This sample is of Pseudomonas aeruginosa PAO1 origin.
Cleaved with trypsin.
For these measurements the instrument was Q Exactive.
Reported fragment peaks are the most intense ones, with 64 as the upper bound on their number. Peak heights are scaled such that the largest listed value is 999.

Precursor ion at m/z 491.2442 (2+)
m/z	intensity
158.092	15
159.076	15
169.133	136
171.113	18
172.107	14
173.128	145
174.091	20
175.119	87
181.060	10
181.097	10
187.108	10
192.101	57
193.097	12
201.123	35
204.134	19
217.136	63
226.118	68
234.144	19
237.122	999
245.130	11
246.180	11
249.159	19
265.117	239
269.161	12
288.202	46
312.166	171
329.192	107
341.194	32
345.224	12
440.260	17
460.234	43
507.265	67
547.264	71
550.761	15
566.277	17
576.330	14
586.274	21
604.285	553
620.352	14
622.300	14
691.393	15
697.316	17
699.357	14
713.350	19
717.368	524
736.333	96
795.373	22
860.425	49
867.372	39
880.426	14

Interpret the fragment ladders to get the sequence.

The precursor's neutral mass is 980.474 Da, given m/z 491.2442 and charge 2+.

y series, reading in from the C-terminus, initial value water plus a proton (19.018):
y1 175.119: +156.101 = R
y3 329.192: +154.073 = a mass that would fit G + P
y4 460.234: +131.042 = M
y5 547.264: +87.030 = S
y6 604.285: +57.021 = G
y7 717.368: +113.083 = L/I
y8 880.426: +163.058 = Y
The gap from the last y ion to the whole peptide (MH+) is 101.06, which corresponds to T

Putting the steps together: TYLGSM<gap 154.073>R. This is not a full sequence. Leu and Ile weigh the same, so both are written L.

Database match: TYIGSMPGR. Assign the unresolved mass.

154.073: PG, 154.074 by calculation
Whole peptide: calculated 980.475 Da, measured 980.474.

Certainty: 99%
Annotation: [(175.12, "y1"), (329.19, "y3"), (460.23, "y4"), (547.26, "y5"), (604.29, "y6"), (717.37, "y7"), (880.43, "y8"), (265.12, "b2"), (158.09, "y1-NH3"), (312.17, "y3-NH3"), (586.27, "y6-H2O"), (699.36, "y7-H2O"), (237.12, "a2"), (171.11, "internal IG")]